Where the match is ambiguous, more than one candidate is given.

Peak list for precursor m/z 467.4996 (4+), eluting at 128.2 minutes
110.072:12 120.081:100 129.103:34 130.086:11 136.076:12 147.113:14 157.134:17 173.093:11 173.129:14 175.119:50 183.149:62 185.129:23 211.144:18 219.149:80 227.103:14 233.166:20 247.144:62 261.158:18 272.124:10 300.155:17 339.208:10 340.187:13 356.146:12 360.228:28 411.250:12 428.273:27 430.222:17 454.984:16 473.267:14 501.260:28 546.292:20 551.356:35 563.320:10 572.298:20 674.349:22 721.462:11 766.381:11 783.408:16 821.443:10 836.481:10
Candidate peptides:
* VFLADQPIEAPEEPRR - 0.90
Molecular formula: C83H131N23O26
Theoretical neutral mass: 1865.9636 Da
Error: +3.1 ppm
From protein: Utrophin (UTRN, P46939)
Position in protein: 2625-2640
Taxon: Homo sapiens
Order taken from the database: V1-F2, A4-D5, P7-A10, P11-E13, P14-R15
Peaks accounted for: 120.081 imm F | 157.134 LA-CO internal | 175.119 y1 | 183.149 PI-CO internal | 185.129 LA internal | 211.144 PI internal | 219.149 a2 | 227.103 PE internal | 233.166 FL-CO internal | 247.144 b2 | 261.158 FL internal | 300.155 LAD internal | 340.187 PIE internal | 356.146 PEE internal | 360.228 b3 | 411.250 y3-NH3 | 428.273 y3 | 546.292 b5 | 674.349 b6 | 766.381 y6-NH3 | 783.408 y6

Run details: Source organism: Homo sapiens. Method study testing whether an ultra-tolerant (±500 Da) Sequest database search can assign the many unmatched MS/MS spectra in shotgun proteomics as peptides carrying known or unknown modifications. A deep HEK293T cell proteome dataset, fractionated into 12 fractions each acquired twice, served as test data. Recorded for this sample: strain: HEK293T; material: cells; method: Q Exactive, data-dependent MS/MS. For digestion, trypsin was used. Frag. method: HCD.